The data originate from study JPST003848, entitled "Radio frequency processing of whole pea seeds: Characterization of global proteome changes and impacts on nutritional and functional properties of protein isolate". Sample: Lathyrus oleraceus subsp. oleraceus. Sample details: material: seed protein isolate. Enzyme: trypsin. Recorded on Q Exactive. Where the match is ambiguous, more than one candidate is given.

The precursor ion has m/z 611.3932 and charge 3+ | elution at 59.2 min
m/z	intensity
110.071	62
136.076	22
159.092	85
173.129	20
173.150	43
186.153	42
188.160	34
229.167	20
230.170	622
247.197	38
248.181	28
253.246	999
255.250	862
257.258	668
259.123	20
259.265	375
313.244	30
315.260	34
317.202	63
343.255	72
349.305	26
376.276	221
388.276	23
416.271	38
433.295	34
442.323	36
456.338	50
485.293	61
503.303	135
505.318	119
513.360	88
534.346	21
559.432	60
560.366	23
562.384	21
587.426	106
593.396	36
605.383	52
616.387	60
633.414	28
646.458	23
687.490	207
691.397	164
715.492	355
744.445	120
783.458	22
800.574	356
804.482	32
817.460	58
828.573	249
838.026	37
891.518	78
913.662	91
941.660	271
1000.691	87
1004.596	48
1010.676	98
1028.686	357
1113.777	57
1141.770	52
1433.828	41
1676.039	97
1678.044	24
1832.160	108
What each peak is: 159.09: W immonium, 230.17: intact tag, 376.28: y1, 505.32: y2, 559.43: a1, 562.38: b6-H2O^2+, 587.43: b1, 605.38: parent-H2O^3+, 687.49: a2, 691.40: y3, 715.49: b2, 800.57: a3, 804.48: y4, 828.57: b3, 891.52: y5, 913.66: a4, 941.66: b4, 1000.69: a5, 1004.60: y6, 1010.68: b5-H2O, 1028.69: b5, 1113.78: a6, 1141.77: b6, 1832.16: parent
Peptide matches: {"(tmt)-K(tmt)QILSIWEK(tmt)": 0.99}
Modified residues: a TMT 6/10/11-plex tag on the N-terminus, a TMT 6/10/11-plex tag on K1 and a TMT 6/10/11-plex tag on K9 | Elemental formula: C78[13C]12H149N16[15N]3O20 | Monoisotopic mass: 1831.1540 Da | Error: +2.1 ppm | Protein's organism: Pisum sativum | Stretches of unproven order: none